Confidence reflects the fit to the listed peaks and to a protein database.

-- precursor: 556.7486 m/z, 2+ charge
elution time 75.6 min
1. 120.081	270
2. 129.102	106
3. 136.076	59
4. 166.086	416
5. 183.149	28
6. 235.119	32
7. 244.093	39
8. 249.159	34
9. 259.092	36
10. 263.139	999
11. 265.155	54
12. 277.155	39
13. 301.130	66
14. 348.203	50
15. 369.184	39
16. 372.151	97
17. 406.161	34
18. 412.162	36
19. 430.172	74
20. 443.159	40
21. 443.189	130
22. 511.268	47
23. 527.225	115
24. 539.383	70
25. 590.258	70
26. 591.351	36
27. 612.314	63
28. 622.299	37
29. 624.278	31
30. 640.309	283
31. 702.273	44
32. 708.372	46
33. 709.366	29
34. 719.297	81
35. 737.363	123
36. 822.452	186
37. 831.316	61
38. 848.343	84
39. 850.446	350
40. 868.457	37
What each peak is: 166.086: y(1) +F | 265.155: y(2) +V | 244.093: b(2) +NE | 372.151: b(3) +Q | 443.189: b(4) +A | 590.258: b(5) +F | 719.297: b(6) +E | 848.343: b(7) +E | 702.273: b(6)-NH3 | 831.316: b(7)-NH3 | 406.161: int. FEE | 120.081: Imm-F
Interpretation: NEQAFEEVF [confident, 99%]
Elemental formula: C50H69N11O18
Intensity explained: 31%
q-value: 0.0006
Protein: Replication protein A 70 kDa DNA-binding subunit (RPA1, P27694)
Residues: 554-562
Precursor neutral mass: 1111.483 Da

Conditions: The sample analysed here came from Homo sapiens. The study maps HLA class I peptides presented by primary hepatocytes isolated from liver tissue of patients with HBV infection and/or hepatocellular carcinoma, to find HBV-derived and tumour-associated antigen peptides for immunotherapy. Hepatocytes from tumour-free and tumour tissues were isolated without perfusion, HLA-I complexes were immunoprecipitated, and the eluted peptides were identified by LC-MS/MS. Sample details: extract: HLA-I bound peptides (immunoprecipitation). No protease was used to prepare these peptides. Instrument: Orbitrap Fusion Lumos, HCD.